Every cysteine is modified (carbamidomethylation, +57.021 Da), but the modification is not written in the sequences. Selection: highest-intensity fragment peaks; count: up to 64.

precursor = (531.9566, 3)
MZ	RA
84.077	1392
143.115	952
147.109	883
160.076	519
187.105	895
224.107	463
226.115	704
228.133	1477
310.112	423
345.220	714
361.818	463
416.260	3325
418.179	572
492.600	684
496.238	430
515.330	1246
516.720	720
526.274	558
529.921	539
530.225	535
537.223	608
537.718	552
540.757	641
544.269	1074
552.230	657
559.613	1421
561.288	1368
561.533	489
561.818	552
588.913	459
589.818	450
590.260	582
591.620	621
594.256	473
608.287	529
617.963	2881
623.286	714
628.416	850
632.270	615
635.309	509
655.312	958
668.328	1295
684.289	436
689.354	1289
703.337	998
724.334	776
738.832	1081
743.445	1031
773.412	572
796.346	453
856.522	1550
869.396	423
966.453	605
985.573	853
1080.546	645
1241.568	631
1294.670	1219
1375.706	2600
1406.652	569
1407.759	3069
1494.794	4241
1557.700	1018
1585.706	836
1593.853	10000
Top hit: VSLGDHEIDLVAGIR
Estimated confidence: confident
PTMs: none
Monoisotopic mass: 1592.8522 Da
Share of listed intensity explained: 46%
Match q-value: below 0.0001
Residues whose order the peaks leave open: G4-D5, G13-R15
Fragment matches:
m/z 345.220: y3 +GIR
m/z 416.260: y4 +A
m/z 515.330: y5 +V
m/z 628.416: y6 +L
m/z 743.445: y7 +D
m/z 856.522: y8 +I
m/z 985.573: y9 +E
m/z 561.818: y10²⁺ +H
m/z 1294.670: y12 +GD
m/z 1407.759: y13 +L
m/z 1494.794: y14 +S
m/z 187.105: b2 +VS
m/z 966.453: b9
m/z 526.274: p-NH3³⁺
m/z 1593.853: p
m/z 228.133: internal-VAG
m/z 310.112: internal-GDH

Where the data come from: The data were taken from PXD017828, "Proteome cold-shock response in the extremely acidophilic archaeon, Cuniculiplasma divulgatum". The sample comes from Cuniculiplasma divulgatum. Sample details: strain: S5 (JCM 30642T); material: cells; medium: modified DSMZ medium 88. Digestion was done with trypsin.